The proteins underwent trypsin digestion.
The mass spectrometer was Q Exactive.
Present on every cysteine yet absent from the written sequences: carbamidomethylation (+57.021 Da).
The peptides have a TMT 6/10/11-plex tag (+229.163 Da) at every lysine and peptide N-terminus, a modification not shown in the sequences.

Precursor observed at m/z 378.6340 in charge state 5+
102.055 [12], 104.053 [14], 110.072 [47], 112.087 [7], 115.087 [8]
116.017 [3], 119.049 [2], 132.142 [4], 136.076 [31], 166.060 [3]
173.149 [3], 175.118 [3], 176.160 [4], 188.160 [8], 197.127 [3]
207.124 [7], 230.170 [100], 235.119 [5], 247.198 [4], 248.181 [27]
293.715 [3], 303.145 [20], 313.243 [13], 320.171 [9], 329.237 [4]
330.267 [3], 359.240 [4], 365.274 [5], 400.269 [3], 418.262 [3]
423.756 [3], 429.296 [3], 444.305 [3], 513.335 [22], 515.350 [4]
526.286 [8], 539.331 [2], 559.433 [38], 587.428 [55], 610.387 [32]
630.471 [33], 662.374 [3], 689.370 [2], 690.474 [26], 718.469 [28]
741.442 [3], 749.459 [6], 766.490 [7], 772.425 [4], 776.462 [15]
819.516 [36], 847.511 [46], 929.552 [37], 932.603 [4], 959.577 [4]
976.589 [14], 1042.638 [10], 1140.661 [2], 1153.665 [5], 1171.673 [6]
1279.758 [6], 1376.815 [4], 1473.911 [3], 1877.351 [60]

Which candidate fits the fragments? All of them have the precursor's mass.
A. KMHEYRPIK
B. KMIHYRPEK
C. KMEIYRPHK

Select C (KMEIYRPHK).

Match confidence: 0.99
Fragment ions: 102.055 immonium E; 104.053 immonium M; 110.072 immonium H; 112.087 immonium R-17; 136.076 immonium Y; 207.124 internal-PH-28; 230.170 whole tag; 235.119 internal-PH; 320.171 internal-YR; 513.335 y2; 559.433 a1; 587.428 b1; 610.387 y3; 690.474 a2; 718.469 b2; 749.459 y4-17; 766.490 y4; 819.516 a3; 847.511 b3; 929.552 y5; 1042.638 y6; 1153.665 y7-18; 1171.673 y7; 1279.758 b6; 1376.815 b7